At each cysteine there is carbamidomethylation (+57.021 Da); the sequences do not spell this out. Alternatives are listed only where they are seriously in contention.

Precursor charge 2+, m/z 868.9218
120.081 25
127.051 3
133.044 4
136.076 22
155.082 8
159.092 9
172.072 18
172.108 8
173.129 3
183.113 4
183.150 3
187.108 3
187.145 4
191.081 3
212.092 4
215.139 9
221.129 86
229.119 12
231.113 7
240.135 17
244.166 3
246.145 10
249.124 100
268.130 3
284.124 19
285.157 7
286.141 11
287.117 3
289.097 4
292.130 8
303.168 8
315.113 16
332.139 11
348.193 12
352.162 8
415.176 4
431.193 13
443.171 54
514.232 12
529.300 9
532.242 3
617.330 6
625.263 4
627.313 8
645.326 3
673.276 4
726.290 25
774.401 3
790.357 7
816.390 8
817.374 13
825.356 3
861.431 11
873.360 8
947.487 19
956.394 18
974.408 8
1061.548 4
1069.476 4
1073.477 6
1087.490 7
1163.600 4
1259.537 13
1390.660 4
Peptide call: TFVPGCQPGEFTLGNI, 90%
Elemental formula: C78H117N19O24S
Calculated mass: 1735.8240 Da
Mass error: +2.9 ppm
Matched intensity: 55%
Bond coverage: 6 of 15
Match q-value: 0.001
Source protein: Neutrophil gelatinase-associated lipocalin (LCN2, P80188)
Matched peaks: {"120.081": "immonium F", "133.044": "immonium C(cam)", "221.129": "a2", "229.119": "y2-NH3", "231.113": "b2-H2O", "246.145": "y2", "249.124": "b2", "284.124": "int(PGE)", "285.157": "y3-H2O", "286.141": "y3-NH3", "303.168": "y3", "315.113": "int(PGC)", "348.193": "b3", "431.193": "int(PGEF)", "443.171": "int(PGCQ)", "532.242": "int(PGEFT)", "645.326": "int(PGEFTL)", "790.357": "b7", "947.487": "y9", "1073.477": "b10"}

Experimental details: Taxonomy: Homo sapiens. Sample conditions: material: sputum. Proteins were subjected to digestion with trypsin. Acquisition was done on Q Exactive HF.